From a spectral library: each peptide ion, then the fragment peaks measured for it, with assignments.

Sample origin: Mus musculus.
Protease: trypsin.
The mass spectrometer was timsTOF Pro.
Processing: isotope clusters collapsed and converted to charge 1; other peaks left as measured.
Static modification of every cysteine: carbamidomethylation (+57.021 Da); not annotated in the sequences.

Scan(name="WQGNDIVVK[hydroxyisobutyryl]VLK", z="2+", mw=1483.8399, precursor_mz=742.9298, data=[(260.198, 14, "y2"), (287.142, 10), (298.119, 29, "b2-NH3"), (315.146, 51, "b2"), (359.263, 29, "y3"), (568.844, 12), (573.400, 67, "y4"), (583.207, 12), (584.212, 48, "b5-NH3"), (598.318, 14), (672.466, 51, "y5"), (681.279, 13), (697.296, 41, "b6-NH3"), (714.330, 17, "b6"), (717.392, 17), (733.926, 33, "precursor-H2O++"), (771.534, 136, "y6"), (813.390, 11, "b7"), (814.397, 22), (867.443, 14), (884.617, 69, "y7"), (912.456, 19, "b8"), (999.643, 51, "y8"), (1113.703, 15, "y9"), (1114.690, 14), (1126.592, 11, "b9"), (1152.694, 12, "y10-H2O"), (1170.709, 340, "y10"), (1280.755, 32, "y11-H2O"), (1299.772, 78), (1308.758, 13), (1450.797, 201), (1467.826, 327), (1483.726, 39), (1484.850, 999, "precursor"), (1485.425, 16), (2561.504, 31)])
Assignment confidence: good